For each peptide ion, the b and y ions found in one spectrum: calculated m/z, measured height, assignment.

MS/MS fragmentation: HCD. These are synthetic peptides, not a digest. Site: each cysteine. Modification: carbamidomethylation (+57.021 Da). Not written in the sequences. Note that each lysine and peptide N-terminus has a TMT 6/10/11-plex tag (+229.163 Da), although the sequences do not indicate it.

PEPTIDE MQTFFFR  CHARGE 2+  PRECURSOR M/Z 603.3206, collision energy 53
[175.119,999] "y1"
[322.187,140] "y2"
[361.211,959] "b1"
[469.256,60] "y3"
[489.269,979] "b2"
[590.317,470] "b3"
[616.324,40] "y4"
[717.372,20] "y5"
[737.385,60] "b4"

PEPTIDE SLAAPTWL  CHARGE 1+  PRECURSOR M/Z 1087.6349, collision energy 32
[317.202,160] "b1"
[318.181,90] "y2"
[430.286,280] "b2"
[501.323,809] "b3"
[516.282,130] "y4"
[572.361,999] "b4"
[587.319,40] "y5"
[669.413,40] "b5"
[770.461,170] "b6"
[956.540,60] "b7"

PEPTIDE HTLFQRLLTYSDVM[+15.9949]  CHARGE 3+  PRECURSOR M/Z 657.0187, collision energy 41
[166.053,999] "y1"
[265.122,180] "y2"
[291.184,20] "b3²⁺"
[367.229,180] "b1"
[428.748,30] "b5²⁺"
[467.181,10] "y4"
[468.277,110] "b2"
[506.798,170] "b6²⁺"
[563.340,110] "b7²⁺"
[581.361,90] "b3"
[619.882,110] "b8²⁺"
[670.406,120] "b9²⁺"
[728.429,60] "b4"
[751.938,60] "b10²⁺"
[795.454,70] "b11²⁺"
[852.967,420] "b12²⁺"
[856.488,30] "b5"

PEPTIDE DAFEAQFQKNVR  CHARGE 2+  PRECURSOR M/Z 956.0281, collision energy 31
[175.119,150] "y1"
[274.187,50] "y2"
[345.197,270] "b1"
[388.230,100] "y3"
[416.234,160] "b2"
[563.303,160] "b3"
[610.359,80] "y8²⁺"
[692.345,290] "b4"
[745.488,80] "y4"
[748.415,40] "y10²⁺"
[763.382,130] "b5"
[783.933,999] "y11²⁺"
[819.438,120] "b10²⁺"
[868.972,180] "b11²⁺"
[873.547,100] "y5"
[891.441,130] "b6"
[1020.615,160] "y6"
[1038.509,100] "b7"
[1148.674,180] "y7"
[1166.568,60] "b8"
[1219.711,360] "y8"
[1348.753,190] "y9"
[1495.822,200] "y10"
[1566.859,330] "y11"

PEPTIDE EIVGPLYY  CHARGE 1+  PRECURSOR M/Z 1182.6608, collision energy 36
[345.145,50] "y2"
[359.213,999] "b1"
[472.297,839] "b2"
[555.281,10] "y4"
[571.365,390] "b3"
[628.387,310] "b4"
[725.440,50] "b5"
[838.524,70] "b6"
[1001.587,20] "b7"

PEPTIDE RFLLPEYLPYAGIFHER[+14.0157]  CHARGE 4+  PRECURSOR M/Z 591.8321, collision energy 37
[189.135,190] "y1"
[228.122,100] "y3²⁺"
[301.656,150] "y4²⁺"
[318.177,80] "y2"
[380.258,60] "b4²⁺"
[386.709,60] "y6²⁺"
[422.227,60] "y7²⁺"
[428.784,20] "b5²⁺"
[455.236,250] "y3"
[493.305,769] "b6²⁺"
[503.759,20] "y8²⁺"
[552.285,50] "y9²⁺"
[574.837,999] "b7²⁺"
[602.305,390] "y4"
[631.379,929] "b8²⁺"
[679.905,120] "b9²⁺"
[715.389,50] "y5"
[761.437,140] "b10²⁺"
[772.410,320] "y6"
[825.466,130] "b12²⁺"
[843.447,340] "y7"
[985.603,140] "b6"
[1006.510,140] "y8"
[1103.563,170] "y9"
[1148.667,100] "b7"
[1261.751,90] "b8"

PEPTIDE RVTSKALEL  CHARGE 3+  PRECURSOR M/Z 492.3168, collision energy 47
[132.102,999] "y1"
[193.639,680] "b1²⁺"
[261.145,174] "y2"
[293.697,72] "b3²⁺"
[337.213,188] "b4²⁺"
[386.271,521] "b1"
[401.765,101] "y5²⁺"
[515.842,825] "b5²⁺"
[551.361,507] "b6²⁺"
[586.387,87] "b3"
[607.903,29] "b7²⁺"
[672.424,101] "b8²⁺"
[673.419,622] "b4"
[802.524,43] "y5"
[889.556,43] "y6"
[990.603,29] "y7"
[1030.677,43] "b5"
[1089.672,29] "y8"

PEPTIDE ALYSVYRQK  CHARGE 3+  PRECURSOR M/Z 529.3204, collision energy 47
[301.207,909] "b1"
[330.721,30] "y3²⁺"
[376.276,639] "y1"
[412.253,20] "y4²⁺"
[414.291,999] "b2"
[461.787,20] "y5²⁺"
[504.334,509] "y2"
[541.813,60] "b7²⁺"
[577.355,709] "b3"
[586.835,50] "y7²⁺"
[660.435,20] "y3"
[664.387,779] "b4"
[763.455,140] "b5"
[823.499,20] "y4"
[922.567,20] "y5"
[926.518,70] "b6"
[1009.599,50] "y6"
[1172.662,50] "y7"

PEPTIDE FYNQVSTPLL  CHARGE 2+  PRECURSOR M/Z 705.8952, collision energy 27
[245.186,70] "y2"
[342.239,999] "y3"
[377.239,20] "b1"
[443.286,90] "y4"
[540.302,20] "b2"
[654.345,30] "b3"
[782.403,220] "b4"
[881.472,330] "b5"
[968.504,170] "b6"
[1069.552,689] "b7"

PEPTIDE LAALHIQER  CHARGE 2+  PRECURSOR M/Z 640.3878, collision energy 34
[175.119,779] "y1"
[304.162,100] "y2"
[343.254,769] "b1"
[368.239,569] "b5²⁺"
[414.291,440] "b2"
[424.781,240] "b6²⁺"
[432.220,150] "y3"
[469.264,50] "y8²⁺"
[485.328,470] "b3"
[488.811,400] "b7²⁺"
[545.304,180] "y4"
[553.332,360] "b8²⁺"
[598.413,769] "b4"
[682.363,350] "y5"
[735.471,569] "b5"
[795.447,320] "y6"
[848.556,280] "b6"
[866.484,400] "y7"
[937.521,999] "y8"
[976.614,130] "b7"
[1105.657,360] "b8"

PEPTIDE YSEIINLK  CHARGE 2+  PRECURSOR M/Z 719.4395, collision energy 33
[376.276,899] "y1"
[393.234,759] "b1"
[480.266,300] "b2"
[489.360,420] "y2"
[603.403,839] "y3"
[609.308,999] "b3"
[716.487,719] "y4"
[722.392,909] "b4"
[829.571,290] "y5"
[835.476,519] "b5"
[949.519,380] "b6"
[958.613,150] "y6"
[1045.646,400] "y7"
[1062.603,220] "b7"

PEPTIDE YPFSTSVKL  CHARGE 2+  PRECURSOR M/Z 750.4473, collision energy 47
[393.234,999] "b1"
[489.360,559] "y2"
[490.286,110] "b2"
[588.428,170] "y3"
[637.355,80] "b3"
[675.460,170] "y4"
[724.387,100] "b4"
[776.508,70] "y5"
[825.434,60] "b5"
[863.540,120] "y6"
[912.466,70] "b6"
[1010.608,50] "y7"
[1107.661,90] "y8"

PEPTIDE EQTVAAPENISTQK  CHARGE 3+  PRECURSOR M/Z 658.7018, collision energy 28
[303.195,30] "y3²⁺"
[359.213,40] "b1"
[376.276,290] "y1"
[487.271,80] "b2"
[504.334,290] "y2"
[573.322,170] "y8²⁺"
[588.319,769] "b3"
[605.382,300] "y3"
[687.387,190] "b4"
[692.414,819] "y4"
[758.425,330] "b5"
[805.498,80] "y5"
[829.462,999] "b6"
[919.541,70] "y6"
[1055.557,60] "b8"
[1145.636,70] "y8"
[1169.600,110] "b9"

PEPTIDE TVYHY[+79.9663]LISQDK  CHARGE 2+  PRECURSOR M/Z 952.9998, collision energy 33
[331.218,380] "b1"
[376.276,999] "y1"
[430.286,649] "b2"
[491.303,190] "y2"
[593.350,480] "b3"
[619.361,140] "y3"
[656.829,50] "y8²⁺"
[706.393,430] "y4"
[730.409,280] "b4"
[738.360,30] "y9²⁺"
[787.895,30] "y10²⁺"
[819.477,190] "y5"
[932.561,230] "y6"
[973.438,190] "b5"
[1086.522,140] "b6"
[1175.591,160] "y7"
[1199.606,150] "b7"
[1286.638,30] "b8"
[1312.650,130] "y8"
[1475.713,130] "y9"
[1529.724,120] "b10"
[1574.782,30] "y10"